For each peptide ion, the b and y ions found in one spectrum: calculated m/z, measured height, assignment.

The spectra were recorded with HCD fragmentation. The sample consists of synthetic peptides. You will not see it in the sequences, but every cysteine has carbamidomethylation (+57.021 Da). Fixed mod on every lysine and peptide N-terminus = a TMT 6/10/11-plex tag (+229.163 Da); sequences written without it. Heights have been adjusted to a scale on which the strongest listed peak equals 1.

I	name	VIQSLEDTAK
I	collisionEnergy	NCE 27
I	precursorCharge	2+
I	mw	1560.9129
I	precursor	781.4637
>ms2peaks
329.2386 = 0.84 = b1
376.2757 = 0.43 = y1
442.3227 = 0.65 = b2
447.3128 = 0.20 = y2
548.3605 = 1.00 = y3
570.3813 = 0.46 = b3
657.4133 = 0.23 = b4
663.3875 = 0.25 = y4
770.4974 = 0.23 = b5
792.4301 = 0.31 = y5
899.5400 = 0.22 = b6
905.5141 = 0.18 = y6
992.5461 = 0.39 = y7
1014.5669 = 0.66 = b7
1115.6146 = 0.08 = b8
1120.6047 = 0.37 = y8
1186.6517 = 0.14 = b9
1233.6888 = 0.56 = y9
$$$$

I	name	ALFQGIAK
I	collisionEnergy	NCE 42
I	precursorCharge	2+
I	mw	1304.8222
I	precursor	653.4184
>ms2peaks
301.2073 = 1.00 = b1
376.2757 = 0.53 = y1
414.2914 = 0.73 = b2
447.3128 = 0.49 = y2
560.3969 = 0.10 = y3
561.3598 = 0.35 = b3
617.4184 = 0.36 = y4
689.4184 = 0.28 = b4
745.4769 = 0.15 = y5
746.4398 = 0.34 = b5
859.5239 = 0.15 = b6
892.5453 = 0.18 = y6
930.5610 = 0.07 = b7
1005.6295 = 0.07 = y7
$$$$

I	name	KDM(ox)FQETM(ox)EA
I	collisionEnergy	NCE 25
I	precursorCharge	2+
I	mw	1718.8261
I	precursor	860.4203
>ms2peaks
219.0975 = 0.02 = y2
366.1329 = 0.16 = y3
467.1806 = 0.14 = y4
562.8124 = 0.17 = b5^2
587.4281 = 0.07 = b1
596.2232 = 0.02 = y5
627.3337 = 0.38 = b6^2
677.8575 = 0.38 = b7^2
702.4550 = 0.34 = b2
724.2818 = 0.03 = y6
751.3752 = 0.54 = b8^2
815.8965 = 1.00 = b9^2
849.4904 = 0.04 = b3
996.5588 = 0.04 = b4
1018.3856 = 0.05 = y8
1124.6174 = 0.07 = b5
1253.6600 = 0.09 = b6
1354.7078 = 0.05 = b7
1501.7432 = 0.02 = b8
$$$$

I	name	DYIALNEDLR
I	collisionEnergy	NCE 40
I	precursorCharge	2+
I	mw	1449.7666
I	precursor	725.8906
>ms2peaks
175.1190 = 0.36 = y1
288.2030 = 1.00 = y2
345.1971 = 0.38 = b1
403.2299 = 0.05 = y3
508.2605 = 0.32 = b2
532.2725 = 0.02 = y4
621.3445 = 0.24 = b3
646.3155 = 0.02 = y5
692.3817 = 0.28 = b4
759.3995 = 0.02 = y6
805.4657 = 0.07 = b5
830.4366 = 0.04 = y7
919.5087 = 0.03 = b6
943.5208 = 0.02 = y8
1106.5841 = 0.05 = y9
1163.5781 = 0.03 = b8
$$$$

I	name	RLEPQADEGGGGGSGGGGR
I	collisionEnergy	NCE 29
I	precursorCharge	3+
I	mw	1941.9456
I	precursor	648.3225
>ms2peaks
175.1190 = 0.05 = y1
193.6393 = 0.02 = b1^2
250.1813 = 0.01 = b2^2
289.1619 = 0.02 = y3
314.7026 = 0.44 = b3^2
331.1543 = 0.02 = y9^2
346.1833 = 0.03 = y4
359.6650 = 0.03 = y10^2
363.2290 = 0.06 = b4^2
386.2713 = 0.02 = b1
388.1757 = 0.03 = y11^2
403.2048 = 0.10 = y5
427.2583 = 0.24 = b5^2
452.6970 = 0.01 = y12^2
462.7769 = 0.16 = b6^2
490.2368 = 0.07 = y6
499.3554 = 0.02 = b2
520.2903 = 1.00 = b7^2
547.2583 = 0.09 = y7
584.8116 = 0.43 = b8^2
604.2798 = 0.13 = y8
613.3223 = 0.16 = b9^2
628.3979 = 0.10 = b3
641.8331 = 0.13 = b10^2
658.2847 = 0.08 = y16^2
661.3012 = 0.15 = y9
670.3438 = 0.10 = b11^2
698.8546 = 0.08 = b12^2
718.3227 = 0.22 = y10
727.3653 = 0.07 = b13^2
770.8813 = 0.05 = b14^2
775.3442 = 0.52 = y11
799.3920 = 0.04 = b15^2
827.9028 = 0.03 = b16^2
853.5093 = 0.04 = b5
856.4135 = 0.05 = b17^2
884.9242 = 0.06 = b18^2
904.3867 = 0.43 = y12
924.5464 = 0.04 = b6
1019.4137 = 0.17 = y13
1039.5734 = 0.07 = b7
1090.4508 = 0.11 = y14
1168.6160 = 0.04 = b8
1225.6375 = 0.02 = b9
1282.6589 = 0.01 = b10
1315.5621 = 0.16 = y16
$$$$

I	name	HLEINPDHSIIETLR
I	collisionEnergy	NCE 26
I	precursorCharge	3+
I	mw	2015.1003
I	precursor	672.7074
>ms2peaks
175.1190 = 0.25 = y1
305.1815 = 0.12 = b3^2
361.7236 = 0.12 = b4^2
367.2291 = 0.12 = b1
389.2507 = 0.12 = y3
418.7450 = 0.62 = b5^2
484.7798 = 0.88 = y8^2
518.2933 = 0.12 = y4
524.7849 = 0.25 = b7^2
590.8196 = 1.00 = y10^2
593.3143 = 0.62 = b8^2
609.3558 = 0.50 = b3
631.3774 = 0.50 = y5
636.8303 = 0.50 = b9^2
647.8411 = 0.25 = y11^2
693.3724 = 0.25 = b10^2
704.3832 = 0.12 = y12^2
722.4398 = 0.25 = b4
744.4614 = 0.38 = y6
749.9144 = 0.12 = b11^2
831.4935 = 0.75 = y7
836.4828 = 0.62 = b5
968.5524 = 0.25 = y8
1048.5625 = 0.38 = b7
1180.6321 = 0.12 = y10
$$$$

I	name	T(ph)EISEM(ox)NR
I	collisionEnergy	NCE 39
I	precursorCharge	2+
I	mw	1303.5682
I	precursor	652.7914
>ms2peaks
175.1190 = 1.00 = y1
289.1619 = 0.33 = y2
411.1842 = 0.54 = b1
436.1973 = 0.19 = y3
540.2268 = 0.26 = b2
565.2399 = 0.06 = y4
652.2719 = 0.24 = y5
740.3429 = 0.06 = b4
765.3560 = 0.17 = y6
869.3855 = 0.15 = b5
894.3986 = 0.13 = y7
$$$$

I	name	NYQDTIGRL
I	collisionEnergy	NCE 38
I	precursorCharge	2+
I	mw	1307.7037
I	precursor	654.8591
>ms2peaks
132.1019 = 0.04 = y1
288.2030 = 0.05 = y2
344.2131 = 0.58 = b1
345.2245 = 0.19 = y3
458.3085 = 0.09 = y4
507.2765 = 0.27 = b2
559.3562 = 0.99 = y5
589.3118 = 0.28 = b8^2
635.3350 = 0.25 = b3
674.3832 = 0.10 = y6
750.3620 = 1.00 = b4
802.4418 = 0.07 = y7
851.4097 = 0.43 = b5
964.4937 = 0.11 = b6
965.5051 = 0.19 = y8
1021.5152 = 0.09 = b7
$$$$

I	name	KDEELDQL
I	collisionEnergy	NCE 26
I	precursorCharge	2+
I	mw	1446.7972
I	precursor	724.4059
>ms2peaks
260.1605 = 0.02 = y2
480.7737 = 0.15 = b4^2
537.3158 = 0.10 = b5^2
587.4281 = 0.02 = b1
594.8293 = 1.00 = b6^2
658.8585 = 0.37 = b7^2
702.4550 = 0.04 = b2
831.4976 = 0.01 = b3
960.5402 = 0.04 = b4
1073.6243 = 0.02 = b5
1188.6512 = 0.05 = b6
$$$$

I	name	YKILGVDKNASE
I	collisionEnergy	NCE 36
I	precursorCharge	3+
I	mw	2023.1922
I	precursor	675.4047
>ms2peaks
148.0604 = 0.18 = y1
235.0925 = 0.14 = y2
375.7494 = 0.58 = b2^2
393.2336 = 0.23 = b1
432.2914 = 0.98 = b3^2
488.8334 = 0.98 = b4^2
517.3442 = 0.43 = b5^2
566.8784 = 0.28 = b6^2
624.3918 = 1.00 = b7^2
750.4915 = 0.09 = b2
777.4304 = 0.60 = y5
816.4902 = 0.22 = y11^2
892.4573 = 0.27 = y6
976.6595 = 0.10 = b4
991.5258 = 0.05 = y7
1033.6810 = 0.05 = b5
1048.5472 = 0.43 = y8
1161.6312 = 0.17 = y9
1247.7764 = 0.05 = b7
1274.7153 = 0.04 = y10
$$$$

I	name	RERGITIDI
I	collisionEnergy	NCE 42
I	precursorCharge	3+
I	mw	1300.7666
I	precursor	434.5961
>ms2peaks
132.1019 = 1.00 = y1
193.6393 = 0.06 = b1^2
247.1288 = 0.40 = y2
258.1606 = 0.06 = b2^2
336.2112 = 0.23 = b3^2
364.7219 = 0.66 = b4^2
386.2713 = 0.26 = b1
394.2372 = 0.02 = y7^2
421.2639 = 0.38 = b5^2
471.7878 = 0.47 = b6^2
515.3139 = 0.17 = b2
528.3298 = 0.21 = b7^2
585.8433 = 0.19 = b8^2
728.4365 = 0.04 = b4
942.5682 = 0.04 = b6
$$$$

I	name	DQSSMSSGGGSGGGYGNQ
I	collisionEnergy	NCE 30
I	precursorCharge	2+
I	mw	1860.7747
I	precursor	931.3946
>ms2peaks
147.0764 = 0.85 = y1
261.1194 = 0.46 = y2
318.1408 = 0.31 = y3
345.1971 = 0.31 = b1
473.2557 = 0.31 = b2
481.2041 = 0.23 = y4
538.2256 = 0.23 = y5
560.2878 = 0.23 = b3
595.2471 = 0.23 = y6
647.3198 = 0.62 = b4
652.2686 = 0.31 = y7
778.3603 = 1.00 = b5
865.3923 = 0.69 = b6
952.4243 = 0.62 = b7
1009.4458 = 0.46 = b8
1066.4673 = 0.46 = b9
1123.4888 = 0.38 = b10
1210.5208 = 0.77 = b11
1267.5422 = 0.46 = b12
1324.5637 = 0.46 = b13
1381.5851 = 0.62 = b14
1544.6484 = 0.54 = b15
$$$$

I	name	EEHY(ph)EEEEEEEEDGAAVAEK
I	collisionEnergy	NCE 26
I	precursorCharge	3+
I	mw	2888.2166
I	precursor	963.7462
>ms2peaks
376.2757 = 0.23 = y1
505.3183 = 0.36 = y2
563.7182 = 0.07 = b6^2
576.3555 = 1.00 = y3
625.3143 = 0.05 = b3
628.2395 = 0.13 = b7^2
675.4238 = 0.60 = y4
692.7608 = 0.20 = b8^2
746.4610 = 0.63 = y5
757.2821 = 0.27 = b9^2
817.4981 = 0.13 = y6
821.8034 = 0.37 = b10^2
868.3440 = 0.04 = b4
874.5195 = 0.30 = y7
886.3247 = 0.41 = b11^2
950.8460 = 0.36 = b12^2
989.5465 = 0.23 = y8
997.3865 = 0.04 = b5
1008.3594 = 0.49 = b13^2
1036.8702 = 0.54 = b14^2
1072.3888 = 0.60 = b15^2
1107.9073 = 0.61 = b16^2
1118.5891 = 0.11 = y9
1126.4292 = 0.06 = b6
1157.4415 = 0.25 = b17^2
1192.9601 = 0.06 = b18^2
1247.6317 = 0.07 = y10
1255.4718 = 0.05 = b7
1257.4813 = 0.06 = b19^2
1384.5143 = 0.08 = b8
1513.5569 = 0.06 = b9
1642.5995 = 0.03 = b10
$$$$

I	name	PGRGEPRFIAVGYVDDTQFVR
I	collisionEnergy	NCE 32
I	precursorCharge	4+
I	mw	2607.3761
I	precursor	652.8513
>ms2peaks
175.1190 = 0.36 = y1
274.1874 = 0.07 = y2
363.7084 = 0.29 = b5^2
421.2558 = 0.29 = y3
437.5892 = 0.07 = b10^3
470.6120 = 0.14 = b11^3
489.6192 = 0.50 = b12^3
543.9736 = 0.71 = b13^3
549.3143 = 0.29 = y4
576.9964 = 0.29 = b14^3
615.3387 = 0.64 = b15^3
620.3616 = 0.07 = b9^2
650.3621 = 0.64 = y5
655.8802 = 0.21 = b10^2
687.3636 = 0.07 = b17^3
705.4144 = 0.21 = b11^2
726.4096 = 0.14 = b5
730.0498 = 0.07 = b18^3
733.9251 = 0.93 = b12^2
765.3890 = 0.43 = y6
815.4568 = 0.79 = b13^2
864.9910 = 0.07 = b14^2
880.4159 = 1.00 = y7
941.9941 = 0.07 = y16^2
979.4843 = 0.21 = y8
980.0179 = 0.07 = b16^2
$$$$